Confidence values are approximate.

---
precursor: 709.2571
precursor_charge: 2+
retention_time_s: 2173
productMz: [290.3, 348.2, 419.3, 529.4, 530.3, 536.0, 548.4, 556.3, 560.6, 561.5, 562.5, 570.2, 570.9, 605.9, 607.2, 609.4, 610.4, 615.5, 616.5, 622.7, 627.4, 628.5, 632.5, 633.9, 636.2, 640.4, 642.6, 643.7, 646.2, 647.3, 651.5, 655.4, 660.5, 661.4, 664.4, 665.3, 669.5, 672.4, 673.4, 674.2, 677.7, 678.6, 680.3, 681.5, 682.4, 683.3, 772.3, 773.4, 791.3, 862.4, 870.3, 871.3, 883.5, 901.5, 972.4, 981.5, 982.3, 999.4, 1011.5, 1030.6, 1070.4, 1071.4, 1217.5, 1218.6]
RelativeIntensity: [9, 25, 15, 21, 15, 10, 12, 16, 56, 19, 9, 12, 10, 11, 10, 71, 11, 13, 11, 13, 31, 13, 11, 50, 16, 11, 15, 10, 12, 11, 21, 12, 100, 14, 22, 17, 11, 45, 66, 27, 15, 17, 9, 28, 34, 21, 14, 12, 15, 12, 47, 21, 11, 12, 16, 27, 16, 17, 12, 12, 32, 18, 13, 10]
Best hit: AEFAEY[Phospho]AS[Phospho]VDR
Conf.: secure, 99%
Could also be: none
Calculated mass: 1416.5000 Da
Precursor mass error: -0.2 ppm
Bonds covered: 7 of 10
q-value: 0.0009
From protein: Phosphoprotein associated with glycosphingolipid-enriched microdomains 1 (PAG1, Q9NWQ8)
Residues: 222-232
Species: Homo sapiens
Fragment ions: 290.3 [y2], 348.2 [b3], 419.3 [b4], 529.4 [y5-H3PO4], 536.0 [y8(2+)], 548.4 [b5], 556.3 [y4], 560.6 [y9-H3PO4(2+)], 609.4 [y9(2+)], 627.4 [y5], 628.5 [y5 M+1], 660.5 [p-H3PO4(2+)], 772.3 [y6-H3PO4], 791.3 [b6], 862.4 [b7], 870.3 [y6], 871.3 [y6 M+1], 901.5 [y7-H3PO4], 972.4 [y8-H3PO4], 999.4 [y7], 1070.4 [y8], 1071.4 [y8 M+1], 1217.5 [y9], 1218.6 [y9 M+1]

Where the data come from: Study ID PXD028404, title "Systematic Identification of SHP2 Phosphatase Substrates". Material from Homo sapiens was analysed. The sample: strain: HEK293 SHP2 knockout; material: cells; genotype: SHP2 C459S/D425A substrate-trapping mutant; treatment: EGF; extract: global, PT66 phosphotyrosine antibody and PolyMAC enrichment. Proteins were proteolysed with trypsin. MS2 spectra: CID, acquired on LTQ Orbitrap Velos. Expect fragment mass errors of up to 0.5 m/z.